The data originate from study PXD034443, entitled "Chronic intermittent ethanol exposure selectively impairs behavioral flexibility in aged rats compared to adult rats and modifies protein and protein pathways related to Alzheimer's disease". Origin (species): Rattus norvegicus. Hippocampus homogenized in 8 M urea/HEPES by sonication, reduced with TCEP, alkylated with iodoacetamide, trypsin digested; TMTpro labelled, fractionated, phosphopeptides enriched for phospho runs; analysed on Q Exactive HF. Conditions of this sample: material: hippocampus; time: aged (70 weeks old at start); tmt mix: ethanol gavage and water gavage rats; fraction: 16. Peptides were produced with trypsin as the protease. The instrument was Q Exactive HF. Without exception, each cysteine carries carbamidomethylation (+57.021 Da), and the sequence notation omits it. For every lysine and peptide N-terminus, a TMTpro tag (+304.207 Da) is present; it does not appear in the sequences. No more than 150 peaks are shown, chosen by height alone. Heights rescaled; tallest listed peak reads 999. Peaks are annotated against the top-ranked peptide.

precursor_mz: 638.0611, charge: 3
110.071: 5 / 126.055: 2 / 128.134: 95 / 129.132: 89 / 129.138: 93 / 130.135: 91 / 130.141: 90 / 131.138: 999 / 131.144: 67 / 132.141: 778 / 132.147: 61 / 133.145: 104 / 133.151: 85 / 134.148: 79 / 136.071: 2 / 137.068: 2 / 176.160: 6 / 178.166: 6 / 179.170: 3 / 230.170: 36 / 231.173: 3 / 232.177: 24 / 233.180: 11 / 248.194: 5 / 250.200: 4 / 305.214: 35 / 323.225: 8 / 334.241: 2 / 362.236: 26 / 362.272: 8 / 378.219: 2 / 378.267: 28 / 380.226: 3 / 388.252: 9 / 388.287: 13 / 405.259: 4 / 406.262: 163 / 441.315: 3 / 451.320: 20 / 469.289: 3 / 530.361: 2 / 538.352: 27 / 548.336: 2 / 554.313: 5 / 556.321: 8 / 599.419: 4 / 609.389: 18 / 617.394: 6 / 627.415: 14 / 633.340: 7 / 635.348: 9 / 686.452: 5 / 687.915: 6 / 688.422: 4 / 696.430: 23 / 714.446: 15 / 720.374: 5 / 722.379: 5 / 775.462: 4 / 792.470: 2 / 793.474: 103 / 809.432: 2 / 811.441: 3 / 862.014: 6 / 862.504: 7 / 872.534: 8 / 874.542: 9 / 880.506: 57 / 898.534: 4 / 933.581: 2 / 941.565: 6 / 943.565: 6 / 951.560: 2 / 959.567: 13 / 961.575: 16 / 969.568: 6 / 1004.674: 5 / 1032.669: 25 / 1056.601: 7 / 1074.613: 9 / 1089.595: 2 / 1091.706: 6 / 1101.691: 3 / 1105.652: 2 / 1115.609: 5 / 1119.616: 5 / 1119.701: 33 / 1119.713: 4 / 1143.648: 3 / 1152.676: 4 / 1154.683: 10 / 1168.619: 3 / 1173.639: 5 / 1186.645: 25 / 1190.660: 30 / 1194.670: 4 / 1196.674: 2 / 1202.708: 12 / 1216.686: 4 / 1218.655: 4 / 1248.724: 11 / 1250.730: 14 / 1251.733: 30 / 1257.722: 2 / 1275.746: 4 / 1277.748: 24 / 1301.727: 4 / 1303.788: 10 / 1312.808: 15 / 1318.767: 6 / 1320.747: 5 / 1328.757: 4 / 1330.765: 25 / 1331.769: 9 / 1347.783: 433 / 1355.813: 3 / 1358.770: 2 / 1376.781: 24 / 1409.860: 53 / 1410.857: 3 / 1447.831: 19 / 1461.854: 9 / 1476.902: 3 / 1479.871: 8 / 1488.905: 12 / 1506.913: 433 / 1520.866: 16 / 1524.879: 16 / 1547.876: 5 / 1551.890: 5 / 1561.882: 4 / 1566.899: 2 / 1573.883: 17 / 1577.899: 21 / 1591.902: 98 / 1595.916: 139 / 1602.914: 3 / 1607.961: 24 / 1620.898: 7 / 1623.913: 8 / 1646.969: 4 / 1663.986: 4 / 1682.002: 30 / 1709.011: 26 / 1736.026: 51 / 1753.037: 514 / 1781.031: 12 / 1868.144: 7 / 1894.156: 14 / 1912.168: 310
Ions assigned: 128.134 (reporter ion); 129.132 (reporter ion); 129.138 (reporter ion); 130.135 (reporter ion); 130.141 (reporter ion); 131.138 (reporter ion); 131.144 (reporter ion); 132.141 (reporter ion); 132.147 (reporter ion); 133.145 (reporter ion); 133.151 (reporter ion); 134.148 (reporter ion); 305.214 (cleaved tag); 378.267 (a1); 406.262 (b1); 451.320 (y1); 538.352 (y2); 609.389 (y3); 617.394 (int PKS); 627.415 (int PPK); 687.915 (b8^2+); 688.422 (b8^2+ isotope); 714.446 (int PPKS); 775.462 (y5-H2O); 793.474 (y5); 880.506 (y6); 898.534 (int PPKSPS); 1004.674 (a4); 1032.669 (b4); 1091.706 (a5); 1101.691 (b5-H2O); 1119.701 (b5); 1303.788 (b7); 1312.808 (y7); 1409.860 (y8); 1410.857 (y8 isotope); 1461.854 (b9); 1488.905 (y9-H2O); 1506.913 (y9); 1912.168 (prec)
Ranking:
* TPPKSPSASK, almost certain, 99%
Modified residues: only the fixed ones; Elemental formula: C67[13C]21H149N15[15N]6O24; Calculated monoisotopic mass: 1911.1611 Da; Cleavages seen: 8 of 9; Neutral mass: 1911.161 Da